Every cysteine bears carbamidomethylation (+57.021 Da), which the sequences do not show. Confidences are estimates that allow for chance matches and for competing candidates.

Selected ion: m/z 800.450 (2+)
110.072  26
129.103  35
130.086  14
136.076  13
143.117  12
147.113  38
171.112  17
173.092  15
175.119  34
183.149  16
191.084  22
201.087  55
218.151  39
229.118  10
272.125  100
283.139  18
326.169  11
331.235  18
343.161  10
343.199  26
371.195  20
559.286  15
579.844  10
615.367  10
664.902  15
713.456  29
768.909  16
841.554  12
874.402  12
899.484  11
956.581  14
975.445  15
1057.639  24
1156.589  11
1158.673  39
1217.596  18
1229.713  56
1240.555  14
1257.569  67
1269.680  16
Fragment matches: b3 at 272.125; y12 at 1229.713; b2 at 201.087; y2 at 218.151; y11 at 1158.673; y1 at 147.113; y1-H2O at 129.103; y7 at 713.456; a4 at 343.199; y10 at 1057.639; b4 at 371.195; y3 at 331.235; internal AV at 171.112; b13 at 1269.680; y13++ at 664.902; a2 at 173.092; y1-NH3 at 130.086; y9 at 956.581; y8 at 841.554; internal AV-CO at 143.117; b12 at 1156.589; y12++ at 615.367; y11++ at 579.844
Best candidate: AEAVATTDKPTAIIAK
Conf.: secure
Modified residues: none; Elemental formula: C70H122N18O24; Monoisotopic mass: 1598.8879 Da; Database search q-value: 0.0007; Cleavage: one end was not made by the enzyme; Residues whose order the peaks leave open: A1-E2, P10-A12

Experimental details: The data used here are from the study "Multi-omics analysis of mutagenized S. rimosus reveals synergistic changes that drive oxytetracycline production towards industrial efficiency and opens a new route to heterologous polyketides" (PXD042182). Sample: Streptomyces rimosus subsp. rimosus. Sample details: material: cells. Proteolytic enzyme: trypsin. The peptides were measured on Q Exactive HF. Fragments with a clear isotope pattern were recalculated as singly charged ions.